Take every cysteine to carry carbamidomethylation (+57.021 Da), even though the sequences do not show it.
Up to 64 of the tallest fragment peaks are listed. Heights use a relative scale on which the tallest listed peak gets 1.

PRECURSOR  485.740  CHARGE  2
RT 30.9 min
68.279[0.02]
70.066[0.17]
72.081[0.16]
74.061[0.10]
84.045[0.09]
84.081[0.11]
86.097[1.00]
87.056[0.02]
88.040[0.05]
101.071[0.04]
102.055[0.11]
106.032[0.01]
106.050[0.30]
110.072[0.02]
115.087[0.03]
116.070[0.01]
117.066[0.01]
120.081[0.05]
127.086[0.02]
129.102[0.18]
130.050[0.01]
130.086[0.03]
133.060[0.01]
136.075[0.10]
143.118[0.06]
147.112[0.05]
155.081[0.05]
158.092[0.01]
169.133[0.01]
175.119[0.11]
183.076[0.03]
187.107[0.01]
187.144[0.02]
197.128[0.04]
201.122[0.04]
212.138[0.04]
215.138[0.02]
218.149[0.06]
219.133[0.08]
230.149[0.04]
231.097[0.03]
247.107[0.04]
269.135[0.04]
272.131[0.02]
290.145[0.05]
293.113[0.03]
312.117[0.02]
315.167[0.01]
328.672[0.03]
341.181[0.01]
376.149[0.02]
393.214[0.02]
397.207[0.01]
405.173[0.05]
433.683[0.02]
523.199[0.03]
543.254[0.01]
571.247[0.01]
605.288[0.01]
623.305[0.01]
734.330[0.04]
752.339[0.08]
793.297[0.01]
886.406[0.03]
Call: TKYETELS 95%
PTMs: none; Elemental formula: C42H67N9O17; Calculated mass: 969.4655 Da; Explained intensity: 58%; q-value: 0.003
Interpreted peaks: a1 = 74.06, imm(E-H2O) = 84.05, imm(K-NH3) = 84.08, imm(L/I) = 86.10, y1-H2O = 88.04, imm(E) = 102.06, y1 = 106.05, imm(Y) = 136.08, y2-H2O = 201.12, b2-H2O = 212.14, y2 = 219.13, b2 = 230.15, int ET = 231.10, int YE = 293.11, b3 = 393.21, int YETE = 523.20, b5-H2O = 605.29, b5 = 623.31, b6-H2O = 734.33, b6 = 752.34

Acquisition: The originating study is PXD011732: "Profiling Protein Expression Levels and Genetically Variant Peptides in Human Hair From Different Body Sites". The biological source of the sample is Homo sapiens. Enzyme used for proteolysis: trypsin. Mass spectrometer: Q Exactive. Fragmentation method: HCD.